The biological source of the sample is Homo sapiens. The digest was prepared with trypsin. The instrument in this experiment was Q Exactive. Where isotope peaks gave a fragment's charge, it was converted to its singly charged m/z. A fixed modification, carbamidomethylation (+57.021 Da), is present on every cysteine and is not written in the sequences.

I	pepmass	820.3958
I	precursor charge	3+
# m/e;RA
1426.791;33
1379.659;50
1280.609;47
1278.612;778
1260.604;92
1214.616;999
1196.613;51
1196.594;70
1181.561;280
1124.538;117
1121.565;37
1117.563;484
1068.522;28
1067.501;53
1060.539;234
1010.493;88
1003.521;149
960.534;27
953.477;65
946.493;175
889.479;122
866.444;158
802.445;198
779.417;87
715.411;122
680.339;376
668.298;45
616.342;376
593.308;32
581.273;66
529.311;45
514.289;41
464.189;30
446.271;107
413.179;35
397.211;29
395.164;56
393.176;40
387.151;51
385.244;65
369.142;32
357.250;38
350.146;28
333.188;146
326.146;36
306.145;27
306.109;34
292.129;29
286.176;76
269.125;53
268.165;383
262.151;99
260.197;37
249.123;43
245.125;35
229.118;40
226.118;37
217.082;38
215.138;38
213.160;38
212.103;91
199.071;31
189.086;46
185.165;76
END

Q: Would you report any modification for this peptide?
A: Yes, it bears oxidation on M22.

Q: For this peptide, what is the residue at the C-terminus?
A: Arginine [R].

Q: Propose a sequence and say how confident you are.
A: {"ATLVESSTSGFTPGGGGSSVSM(ox)IASR": "very high, 99%"}

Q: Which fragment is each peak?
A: y2 (262.151), y3 (333.188), y4 (446.271), y5 (593.308), y6 (680.339), y7 (779.417), y8 (866.444), y9 (953.477), y10 (1010.493), y12 (1124.538), y15 (1379.659), b3 (286.176), b4 (385.244), b5 (514.289), b12 (1181.561), b13 (1278.612), y2-NH3 (245.125), y5-CH4SO (529.311), y6-CH4SO (616.342), y7-CH4SO (715.411), y8-CH4SO (802.445), y9-CH4SO (889.479), y10-CH4SO (946.493), y11-CH4SO (1003.521), y12-CH4SO (1060.539), y13-CH4SO (1117.563), y14-CH4SO (1214.616), b3-H2O (268.165), b13-H2O (1260.604), a4 (357.250), internal-LV-CO (185.165), internal-ST (189.086), internal-ES-H2O (199.071), internal-PGG (212.103), internal-LV (213.160), internal-TL (215.138), internal-ES (217.082), internal-VE (229.118), internal-FT (249.123), internal-PGGG (269.125), internal-SGF (292.129), internal-GFT (306.145), internal-PGGGG (326.146), internal-TSGF (393.176), internal-PGGGGS (413.179)

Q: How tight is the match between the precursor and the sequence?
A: The calculated value is m/z 820.3955, and the resulting error is +0.4 ppm.

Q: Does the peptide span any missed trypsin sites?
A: No, none.

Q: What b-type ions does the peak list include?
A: b3, b4, b5, b12 and b13.